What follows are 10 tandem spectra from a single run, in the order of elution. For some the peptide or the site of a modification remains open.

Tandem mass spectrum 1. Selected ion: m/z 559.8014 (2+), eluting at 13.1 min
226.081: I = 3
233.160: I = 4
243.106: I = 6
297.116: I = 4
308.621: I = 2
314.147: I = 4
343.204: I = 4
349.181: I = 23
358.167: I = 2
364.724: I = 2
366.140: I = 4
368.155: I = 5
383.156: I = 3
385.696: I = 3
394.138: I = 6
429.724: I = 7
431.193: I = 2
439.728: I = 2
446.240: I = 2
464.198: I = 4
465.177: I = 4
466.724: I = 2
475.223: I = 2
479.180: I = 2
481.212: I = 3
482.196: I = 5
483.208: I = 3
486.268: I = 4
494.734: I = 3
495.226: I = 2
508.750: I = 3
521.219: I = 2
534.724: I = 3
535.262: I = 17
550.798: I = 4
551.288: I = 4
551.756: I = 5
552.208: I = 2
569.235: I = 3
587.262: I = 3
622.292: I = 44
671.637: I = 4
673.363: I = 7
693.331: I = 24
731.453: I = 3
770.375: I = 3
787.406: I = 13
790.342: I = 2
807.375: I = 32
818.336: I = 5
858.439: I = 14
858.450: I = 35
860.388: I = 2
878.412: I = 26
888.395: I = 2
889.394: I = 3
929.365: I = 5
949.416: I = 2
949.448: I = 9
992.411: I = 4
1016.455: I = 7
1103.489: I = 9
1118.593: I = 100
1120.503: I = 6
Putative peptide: FLANDKSPAR
Confidence: very likely, 90%
Alternatives: none found
Formula: C49H79N15O15
Explained intensity: 31%
Interpreted peaks: 1118.59 precursor, 858.44 y8, 787.41 y7, 429.72 y8^2, 673.36 y6, 551.29 precursor-NH3^2, 486.27 y9^2, 343.20 y3, 550.80 precursor-H2O^2, 770.38 y7-NH3, 385.70 y7-NH3^2, 446.24 b4

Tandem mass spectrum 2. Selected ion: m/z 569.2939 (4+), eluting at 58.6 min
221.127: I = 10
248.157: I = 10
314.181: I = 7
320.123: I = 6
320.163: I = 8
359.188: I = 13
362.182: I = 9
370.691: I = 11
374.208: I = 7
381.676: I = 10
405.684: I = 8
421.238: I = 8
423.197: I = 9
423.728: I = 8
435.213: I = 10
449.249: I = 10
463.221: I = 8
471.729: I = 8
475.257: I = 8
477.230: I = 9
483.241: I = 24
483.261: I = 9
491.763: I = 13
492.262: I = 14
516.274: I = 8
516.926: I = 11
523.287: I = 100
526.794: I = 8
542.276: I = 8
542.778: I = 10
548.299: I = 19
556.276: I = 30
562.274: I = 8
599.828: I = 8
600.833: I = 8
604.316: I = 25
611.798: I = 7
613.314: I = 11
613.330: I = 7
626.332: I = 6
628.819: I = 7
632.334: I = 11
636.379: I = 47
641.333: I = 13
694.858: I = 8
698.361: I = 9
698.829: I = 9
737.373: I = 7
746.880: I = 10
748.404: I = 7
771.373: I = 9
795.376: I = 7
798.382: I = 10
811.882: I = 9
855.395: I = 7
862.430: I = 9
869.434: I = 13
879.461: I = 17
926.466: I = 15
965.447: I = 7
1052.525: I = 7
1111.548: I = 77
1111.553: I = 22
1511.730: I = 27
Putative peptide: ANKGPHYTLEIGNDQIFQTK
Confidence: very likely, 90%
Alternatives: none found
Formula: C101H156N28O32
Explained intensity: 46%
Protein: ATP-dependent zinc metalloprotease FtsH (ftsH, A5FGN4)
Protein positions: 95-114
Organism: Flavobacterium johnsoniae
Interpreted peaks: 523.29 y4, 636.38 y5, 556.28 b10^2, 604.32 b11-NH3^2, 483.24 b9-NH3^2, 1111.55 b10, 879.46 y7, 492.26 b9^2 iso1, 869.43 b8, 641.33 b12^2, 491.76 b9^2, 359.19 y3-NH3, 632.33 b12-H2O^2, 248.16 y2, 435.21 b8^2, 862.43 y7-NH3, 698.36 b13^2, 694.86 y12-NH3^2, 374.21 y6-NH3^2, 314.18 b3

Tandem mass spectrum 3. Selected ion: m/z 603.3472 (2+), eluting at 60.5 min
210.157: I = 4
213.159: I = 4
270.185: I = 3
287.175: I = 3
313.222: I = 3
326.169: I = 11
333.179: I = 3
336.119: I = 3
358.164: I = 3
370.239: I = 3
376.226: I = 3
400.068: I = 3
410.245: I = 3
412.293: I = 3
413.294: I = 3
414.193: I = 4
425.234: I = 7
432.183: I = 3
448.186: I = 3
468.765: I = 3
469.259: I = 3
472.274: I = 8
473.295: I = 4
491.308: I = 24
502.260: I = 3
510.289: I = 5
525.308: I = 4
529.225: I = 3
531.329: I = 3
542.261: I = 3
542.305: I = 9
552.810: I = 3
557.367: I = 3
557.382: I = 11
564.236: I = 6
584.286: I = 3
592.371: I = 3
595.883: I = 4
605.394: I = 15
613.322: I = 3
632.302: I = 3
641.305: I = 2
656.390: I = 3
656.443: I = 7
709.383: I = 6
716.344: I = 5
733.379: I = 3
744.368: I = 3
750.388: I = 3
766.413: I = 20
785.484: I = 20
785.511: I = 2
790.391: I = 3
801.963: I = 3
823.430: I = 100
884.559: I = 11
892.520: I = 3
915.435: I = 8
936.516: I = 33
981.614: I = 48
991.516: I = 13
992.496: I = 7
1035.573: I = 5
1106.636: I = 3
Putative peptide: VAVLGGSGSFAIK
Confidence: near certain, 99%
Alternatives: none found
Formula: C55H92N14O16
Explained intensity: 34%
Interpreted peaks: 823.43 y9, 936.52 y10, 766.41 y8, 709.38 y7, 1035.57 y11, 313.22 y3-H2O, 468.77 y10^2, 270.19 b3, 1106.64 y12

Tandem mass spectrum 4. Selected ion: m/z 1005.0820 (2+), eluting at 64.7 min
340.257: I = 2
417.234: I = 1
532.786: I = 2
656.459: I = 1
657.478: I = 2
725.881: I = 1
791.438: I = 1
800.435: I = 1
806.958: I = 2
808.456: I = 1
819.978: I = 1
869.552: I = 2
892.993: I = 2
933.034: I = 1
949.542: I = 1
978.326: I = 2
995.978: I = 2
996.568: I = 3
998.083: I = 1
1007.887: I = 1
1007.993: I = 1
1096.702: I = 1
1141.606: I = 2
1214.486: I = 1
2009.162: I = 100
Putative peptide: LLAVHHENVQPDILILGK
Confidence: toss-up, 60%
Alternatives: none found
Interpreted peaks: 2009.16 precursor, 996.57 precursor-NH3^2, 806.96 y14^2, 1141.61 b10, 656.46 y6, 800.44 b7

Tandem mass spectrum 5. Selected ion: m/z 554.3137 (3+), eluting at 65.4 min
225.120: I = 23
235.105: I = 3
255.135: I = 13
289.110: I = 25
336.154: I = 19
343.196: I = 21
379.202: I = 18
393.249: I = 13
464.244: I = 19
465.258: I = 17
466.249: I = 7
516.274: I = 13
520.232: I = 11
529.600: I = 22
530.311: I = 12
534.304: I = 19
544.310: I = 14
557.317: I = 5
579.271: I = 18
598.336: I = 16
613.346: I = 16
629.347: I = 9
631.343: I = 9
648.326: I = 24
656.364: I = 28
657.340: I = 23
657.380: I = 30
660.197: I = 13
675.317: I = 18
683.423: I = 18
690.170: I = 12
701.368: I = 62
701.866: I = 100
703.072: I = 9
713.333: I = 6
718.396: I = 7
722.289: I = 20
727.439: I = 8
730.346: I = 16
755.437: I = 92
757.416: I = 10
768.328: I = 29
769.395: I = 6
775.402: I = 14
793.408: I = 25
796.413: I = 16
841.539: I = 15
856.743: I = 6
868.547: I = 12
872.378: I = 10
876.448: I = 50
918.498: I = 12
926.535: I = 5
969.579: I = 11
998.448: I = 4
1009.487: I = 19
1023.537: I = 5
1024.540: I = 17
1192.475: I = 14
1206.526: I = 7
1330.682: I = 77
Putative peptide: LRDLTGVITIDPGYK
Confidence: very likely, 90%
Alternatives: none found
Formula: C75H125N19O23
Explained intensity: 20%
Protein: Citrate synthase (SAMN05444388_103357, A0A1M5L6G4)
Protein positions: 33-47
Organism: Flavobacterium johnsoniae
Interpreted peaks: 755.44 b7, 656.36 b6, 793.41 y7, 464.24 y4, 675.32 y6-NH3, 579.27 y5, 775.40 y7-H2O, 969.58 b9, 727.44 a7

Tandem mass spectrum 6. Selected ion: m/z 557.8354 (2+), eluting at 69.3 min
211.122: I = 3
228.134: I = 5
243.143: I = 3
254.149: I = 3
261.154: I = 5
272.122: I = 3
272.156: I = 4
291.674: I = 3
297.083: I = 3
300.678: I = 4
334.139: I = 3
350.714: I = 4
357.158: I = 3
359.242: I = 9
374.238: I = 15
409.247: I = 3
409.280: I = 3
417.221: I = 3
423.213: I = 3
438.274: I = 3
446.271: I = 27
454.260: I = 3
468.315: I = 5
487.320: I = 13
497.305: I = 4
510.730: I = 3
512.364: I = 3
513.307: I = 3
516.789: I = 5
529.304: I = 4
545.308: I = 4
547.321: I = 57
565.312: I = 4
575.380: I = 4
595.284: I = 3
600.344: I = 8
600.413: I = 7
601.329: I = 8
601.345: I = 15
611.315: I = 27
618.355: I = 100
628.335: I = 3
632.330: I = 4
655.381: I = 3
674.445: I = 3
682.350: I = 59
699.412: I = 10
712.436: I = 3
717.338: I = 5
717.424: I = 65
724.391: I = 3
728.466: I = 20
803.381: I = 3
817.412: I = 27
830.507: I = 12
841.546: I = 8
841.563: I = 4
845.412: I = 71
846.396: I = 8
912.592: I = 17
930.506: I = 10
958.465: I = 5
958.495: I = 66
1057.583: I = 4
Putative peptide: AMAIQLIINK
Confidence: very likely, 90%
Alternatives: none found
Formula: C50H91N13O13S
Explained intensity: 14%
Protein: Fused isobutyryl-CoA mutase (icmF, A0A1J7CIH4)
Protein positions: 971-980
Organism: Flavobacterium johnsoniae
Interpreted peaks: 611.32 b6-NH3, 728.47 y6, 912.59 y8, 374.24 y3, 487.32 y4, 841.55 y7, 600.41 y5, 261.15 y2, 243.14 y2-H2O

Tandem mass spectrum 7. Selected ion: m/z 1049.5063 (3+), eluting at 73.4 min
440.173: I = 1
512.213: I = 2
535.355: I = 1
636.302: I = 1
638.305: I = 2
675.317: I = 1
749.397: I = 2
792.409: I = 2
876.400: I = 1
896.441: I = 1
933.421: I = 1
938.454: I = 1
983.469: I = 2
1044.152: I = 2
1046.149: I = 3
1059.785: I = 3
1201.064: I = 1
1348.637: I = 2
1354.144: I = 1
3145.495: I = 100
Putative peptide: AEHLNALFSSSNYYSAPDNPYRDFVIR
Confidence: toss-up, 60%
Alternatives: none found
Interpreted peaks: 1348.64 y23^2, 749.40 b7, 938.45 y15^2, 636.30 b6

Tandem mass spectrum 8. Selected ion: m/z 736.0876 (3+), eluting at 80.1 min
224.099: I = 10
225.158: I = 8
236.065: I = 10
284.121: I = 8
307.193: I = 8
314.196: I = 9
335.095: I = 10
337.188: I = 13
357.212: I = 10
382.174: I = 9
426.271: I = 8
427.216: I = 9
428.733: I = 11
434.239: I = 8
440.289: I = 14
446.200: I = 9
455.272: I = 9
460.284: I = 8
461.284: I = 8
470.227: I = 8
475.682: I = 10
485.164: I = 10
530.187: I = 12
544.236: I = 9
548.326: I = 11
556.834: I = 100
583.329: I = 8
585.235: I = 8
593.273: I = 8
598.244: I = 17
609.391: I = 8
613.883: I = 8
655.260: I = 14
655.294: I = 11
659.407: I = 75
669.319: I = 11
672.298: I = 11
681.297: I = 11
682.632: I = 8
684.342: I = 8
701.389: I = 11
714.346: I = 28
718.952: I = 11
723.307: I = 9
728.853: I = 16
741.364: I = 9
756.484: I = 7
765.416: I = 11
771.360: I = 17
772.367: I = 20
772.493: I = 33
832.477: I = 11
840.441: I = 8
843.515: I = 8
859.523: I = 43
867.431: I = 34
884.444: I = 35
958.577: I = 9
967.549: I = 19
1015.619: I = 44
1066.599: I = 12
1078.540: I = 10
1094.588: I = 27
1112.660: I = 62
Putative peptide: GLVSDQNGLPLPGVSIIIQGTK
Confidence: very likely, 90%
Alternatives: none found
Formula: C98H168N26O31
Explained intensity: 52%
Protein: TonB-linked outer membrane protein, SusC/RagA family (SAMN05444388_10231, A0A1M5IDF3)
Protein positions: 22-43
Organism: Flavobacterium johnsoniae
Interpreted peaks: 556.83 y11^2, 659.41 y6, 1112.66 y11, 1015.62 y10, 859.52 y8, 884.44 b9, 867.43 b9-NH3, 772.49 y7, 714.35 b7, 1094.59 b11, 771.36 b8, 1066.60 y21-NH3^2, 548.33 y11-NH3^2, 357.21 b4, 958.58 y9

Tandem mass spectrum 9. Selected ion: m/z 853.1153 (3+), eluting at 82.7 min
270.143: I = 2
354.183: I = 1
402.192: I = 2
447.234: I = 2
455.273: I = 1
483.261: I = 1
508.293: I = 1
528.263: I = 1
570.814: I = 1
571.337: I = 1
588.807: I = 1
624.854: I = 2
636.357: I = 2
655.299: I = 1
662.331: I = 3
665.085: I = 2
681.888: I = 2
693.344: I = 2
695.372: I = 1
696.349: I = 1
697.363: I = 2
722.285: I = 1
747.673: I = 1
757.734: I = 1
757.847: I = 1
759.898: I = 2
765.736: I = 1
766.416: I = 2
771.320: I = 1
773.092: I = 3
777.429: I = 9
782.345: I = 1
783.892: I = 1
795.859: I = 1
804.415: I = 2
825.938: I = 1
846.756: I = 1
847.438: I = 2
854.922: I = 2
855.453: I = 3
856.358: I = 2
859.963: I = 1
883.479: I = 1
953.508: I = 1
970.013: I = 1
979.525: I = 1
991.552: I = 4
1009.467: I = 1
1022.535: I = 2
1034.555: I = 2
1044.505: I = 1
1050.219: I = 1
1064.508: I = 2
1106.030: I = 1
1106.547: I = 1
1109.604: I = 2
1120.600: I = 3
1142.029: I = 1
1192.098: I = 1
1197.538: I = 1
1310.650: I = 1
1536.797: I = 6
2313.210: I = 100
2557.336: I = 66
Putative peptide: MIPTASHTLEDIKETLAAFEAIR
Confidence: very likely, 90%
Alternatives: none found
Formula: C113H185N29O36S
Explained intensity: 71%
Protein: 8-amino-7-oxononanoate synthase (Fjoh_2419, A5FH75)
Protein positions: 377-399
Organism: Flavobacterium johnsoniae
Interpreted peaks: 2313.21 y21, 2557.34 precursor, 777.43 y7, 991.55 y9, 1120.60 y10, 1022.54 y18^2, 270.14 internal PTA, 847.44 precursor-NH3^3, 624.85 y11^2, 783.89 b14^2, 970.01 y17-H2O^2, 859.96 y15^2, 1192.10 b22^2

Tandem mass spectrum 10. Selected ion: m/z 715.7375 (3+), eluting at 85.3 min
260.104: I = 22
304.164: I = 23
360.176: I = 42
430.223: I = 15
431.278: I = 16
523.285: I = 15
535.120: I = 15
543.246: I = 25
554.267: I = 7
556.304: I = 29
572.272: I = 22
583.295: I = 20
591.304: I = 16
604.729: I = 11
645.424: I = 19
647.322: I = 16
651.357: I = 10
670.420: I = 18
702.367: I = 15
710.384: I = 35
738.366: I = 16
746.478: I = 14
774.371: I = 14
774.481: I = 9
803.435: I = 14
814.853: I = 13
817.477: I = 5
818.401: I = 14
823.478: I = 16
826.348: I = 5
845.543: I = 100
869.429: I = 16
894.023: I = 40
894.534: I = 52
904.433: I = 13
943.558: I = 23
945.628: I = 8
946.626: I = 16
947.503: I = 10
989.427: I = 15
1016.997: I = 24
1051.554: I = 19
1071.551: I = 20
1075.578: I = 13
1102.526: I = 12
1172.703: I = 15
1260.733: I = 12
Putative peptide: MQVAASNALSEVVVTSLGIKK
Confidence: very likely, 90%
Alternatives: none found
Formula: C93H165N25O30S
Explained intensity: 28%
Protein: SusC-like TonB-dependent receptor (Fjoh_4559, A5FB67)
Protein positions: 92-112
Organism: Flavobacterium johnsoniae
Interpreted peaks: 845.54 y8, 894.02 y18^2, 943.56 y19^2, 260.10 b2, 645.42 y6, 869.43 b9-NH3, 1172.70 y11, 746.48 y7, 1102.53 b11

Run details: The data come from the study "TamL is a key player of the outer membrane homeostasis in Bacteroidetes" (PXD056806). The sample originates from Flavobacterium johnsoniae. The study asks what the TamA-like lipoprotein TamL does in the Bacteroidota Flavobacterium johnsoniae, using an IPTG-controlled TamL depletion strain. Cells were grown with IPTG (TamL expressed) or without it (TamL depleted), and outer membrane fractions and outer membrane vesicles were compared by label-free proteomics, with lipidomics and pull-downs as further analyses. Conditions of this sample: medium: CYE medium. Proteins were subjected to digestion with trypsin. The experiment used timsTOF Pro as its mass spectrometer.